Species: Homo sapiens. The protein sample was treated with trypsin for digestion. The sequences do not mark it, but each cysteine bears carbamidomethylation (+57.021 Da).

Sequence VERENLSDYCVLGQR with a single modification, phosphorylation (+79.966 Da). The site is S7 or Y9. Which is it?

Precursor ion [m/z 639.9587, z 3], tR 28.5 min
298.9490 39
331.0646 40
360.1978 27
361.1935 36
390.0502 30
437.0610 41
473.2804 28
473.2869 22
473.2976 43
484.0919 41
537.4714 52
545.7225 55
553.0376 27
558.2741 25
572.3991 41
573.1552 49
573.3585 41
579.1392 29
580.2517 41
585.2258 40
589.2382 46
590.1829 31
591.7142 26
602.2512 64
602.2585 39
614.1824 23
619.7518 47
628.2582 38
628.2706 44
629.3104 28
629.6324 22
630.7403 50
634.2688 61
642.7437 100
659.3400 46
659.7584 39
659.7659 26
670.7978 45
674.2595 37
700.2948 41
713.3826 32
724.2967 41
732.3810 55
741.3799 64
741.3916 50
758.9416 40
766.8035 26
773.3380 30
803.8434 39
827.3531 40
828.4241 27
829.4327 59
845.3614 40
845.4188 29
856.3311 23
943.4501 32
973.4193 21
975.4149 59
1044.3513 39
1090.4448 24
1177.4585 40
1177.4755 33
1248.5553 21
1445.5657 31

y8²⁺ at 545.7225, b8 at 943.4501 and y7 at 975.4149 can be matched with the modification on Y9, but not with it on S7. The peptide is VERENLSDY[+79.9663]CVLGQR; the site is Y9.

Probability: 99%
Identified fragments:
360.1978,y3
473.2804,y4
545.7225,y8²⁺
585.2258,b9-NH3²⁺
589.2382,y9²⁺
634.2688,precursor-NH3³⁺
732.3810,y6
741.3916,b6
828.4241,b7
845.3614,y13²⁺
943.4501,b8
975.4149,y7
1090.4448,y8
1177.4755,y9
1445.5657,b11